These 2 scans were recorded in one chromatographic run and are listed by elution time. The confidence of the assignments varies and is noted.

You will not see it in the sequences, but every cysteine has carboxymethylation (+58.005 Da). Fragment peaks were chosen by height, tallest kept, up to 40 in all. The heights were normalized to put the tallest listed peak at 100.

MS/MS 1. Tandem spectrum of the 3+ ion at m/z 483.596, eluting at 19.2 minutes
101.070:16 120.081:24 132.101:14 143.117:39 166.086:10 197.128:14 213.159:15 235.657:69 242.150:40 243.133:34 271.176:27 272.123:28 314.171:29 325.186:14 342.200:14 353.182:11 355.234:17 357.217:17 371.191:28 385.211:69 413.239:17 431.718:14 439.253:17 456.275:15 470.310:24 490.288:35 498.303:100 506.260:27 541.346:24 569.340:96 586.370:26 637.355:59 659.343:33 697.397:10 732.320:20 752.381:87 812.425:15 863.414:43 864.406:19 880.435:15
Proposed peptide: VREIAQDFK[Methyl]TDL
Chance of being right: 75%
Other contenders: VREIAQDFKTD[Methyl]L [15%]
The site of the modification is ambiguous.
Peak labels for the first candidate: 101.070 immonium Q, 120.081 b2-NH3²⁺, 132.101 y1, 243.133 EI internal, 314.171 EIA internal, 431.718 y7-H2O²⁺, 470.310 a4, 490.288 y4, 498.303 b4, 506.260 DFK[Methyl]T internal, 541.346 a5, 569.340 b5, 637.355 y5, 659.343 b11²⁺, 697.397 b6, 752.381 y6, 812.425 b7, 863.414 y7-NH3, 880.435 y7

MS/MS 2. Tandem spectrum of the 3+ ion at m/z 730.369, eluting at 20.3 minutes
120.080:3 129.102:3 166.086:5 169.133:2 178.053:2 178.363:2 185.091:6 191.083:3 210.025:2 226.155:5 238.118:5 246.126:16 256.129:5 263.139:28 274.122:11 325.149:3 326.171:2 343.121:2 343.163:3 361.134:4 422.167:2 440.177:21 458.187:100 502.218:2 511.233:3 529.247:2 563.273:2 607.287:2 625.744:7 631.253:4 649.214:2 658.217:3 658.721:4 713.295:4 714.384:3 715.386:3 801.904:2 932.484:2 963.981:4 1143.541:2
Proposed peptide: M[Oxidation]APKHKEMPFPKYPVEPF
Chance of being right: 35%
Other contenders: MAPKHKEM[Oxidation]PFPKYPVEPF [15%]
The site of the modification is ambiguous.
Peak labels for the first candidate: 120.080 immonium F, 166.086 y1, 191.083 a2, 263.139 y2, 563.273 b5-H2O, 607.287 b10²⁺, 963.981 b16²⁺

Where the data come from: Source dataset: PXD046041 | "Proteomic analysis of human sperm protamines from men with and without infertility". Biological source: Homo sapiens. Recorded for this sample: material: sperm; extract: acid-extracted protamines, gel bands of protamine 1 and 2. enzyme=chymotrypsin. The experiment used Orbitrap Fusion Lumos as its mass spectrometer.